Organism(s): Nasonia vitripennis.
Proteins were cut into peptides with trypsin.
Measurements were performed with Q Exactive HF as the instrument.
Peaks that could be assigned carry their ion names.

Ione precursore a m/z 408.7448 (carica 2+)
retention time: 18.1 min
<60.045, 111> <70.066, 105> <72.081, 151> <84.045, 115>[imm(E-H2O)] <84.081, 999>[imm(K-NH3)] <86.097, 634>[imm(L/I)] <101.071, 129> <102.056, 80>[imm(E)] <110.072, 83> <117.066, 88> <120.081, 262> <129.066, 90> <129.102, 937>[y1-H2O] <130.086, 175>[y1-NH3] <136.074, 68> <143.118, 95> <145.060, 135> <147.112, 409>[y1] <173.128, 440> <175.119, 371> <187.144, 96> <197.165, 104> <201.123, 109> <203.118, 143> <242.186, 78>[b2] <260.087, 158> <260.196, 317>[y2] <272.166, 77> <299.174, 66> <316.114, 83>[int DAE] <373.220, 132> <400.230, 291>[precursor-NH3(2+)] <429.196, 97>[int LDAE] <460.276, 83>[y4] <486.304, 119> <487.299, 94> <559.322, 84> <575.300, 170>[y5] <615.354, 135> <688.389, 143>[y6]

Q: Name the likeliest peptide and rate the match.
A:
1) KLDAELK	0.98

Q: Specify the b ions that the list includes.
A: b2.

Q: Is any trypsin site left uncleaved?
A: The missed-cleavage count is 1, with no cut after K1.

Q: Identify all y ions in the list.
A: y1, y2, y4, y5 and y6.

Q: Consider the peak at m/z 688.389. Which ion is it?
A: m/z 688.389 is due to y6, that is, the last 6 residues (LDAELK), charge 1+.